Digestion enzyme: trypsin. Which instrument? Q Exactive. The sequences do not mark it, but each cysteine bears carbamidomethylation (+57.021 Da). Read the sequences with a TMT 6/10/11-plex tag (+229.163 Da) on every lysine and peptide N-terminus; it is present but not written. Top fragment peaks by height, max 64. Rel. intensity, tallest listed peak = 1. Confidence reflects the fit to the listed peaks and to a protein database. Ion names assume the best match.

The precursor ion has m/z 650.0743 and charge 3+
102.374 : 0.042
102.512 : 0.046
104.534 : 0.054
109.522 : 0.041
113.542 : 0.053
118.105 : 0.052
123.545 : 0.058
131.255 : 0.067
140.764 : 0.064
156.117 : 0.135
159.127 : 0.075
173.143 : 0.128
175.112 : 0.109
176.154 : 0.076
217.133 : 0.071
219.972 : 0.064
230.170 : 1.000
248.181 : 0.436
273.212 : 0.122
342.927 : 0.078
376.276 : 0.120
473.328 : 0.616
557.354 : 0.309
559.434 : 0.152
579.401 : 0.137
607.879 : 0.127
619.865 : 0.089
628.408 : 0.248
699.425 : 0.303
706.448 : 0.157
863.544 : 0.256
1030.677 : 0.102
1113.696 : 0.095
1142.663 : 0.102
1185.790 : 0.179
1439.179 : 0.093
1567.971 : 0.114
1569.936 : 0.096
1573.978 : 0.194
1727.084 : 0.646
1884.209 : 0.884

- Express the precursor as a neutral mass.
  Taking the proton mass 1.00728 off the m/z and then multiplying by 3 gives 1947.201 Da.

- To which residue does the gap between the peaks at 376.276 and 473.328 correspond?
  A gap of 97.052 fits proline (P), residue mass 97.053.

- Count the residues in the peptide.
  Residues: 9.

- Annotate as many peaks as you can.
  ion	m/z
y1	376.276
y2	473.328
y4	699.425
y6	1113.696
y6++	557.354
y7++	607.879
b5-CH4SO	1185.790
a1	559.434
cleaved tag	230.170

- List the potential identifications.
  KM[Oxidation]TGKPEPK
P(correct): 0.99
Close rivals: none

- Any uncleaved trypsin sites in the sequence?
  No cut occurred after K1, so the count is 1.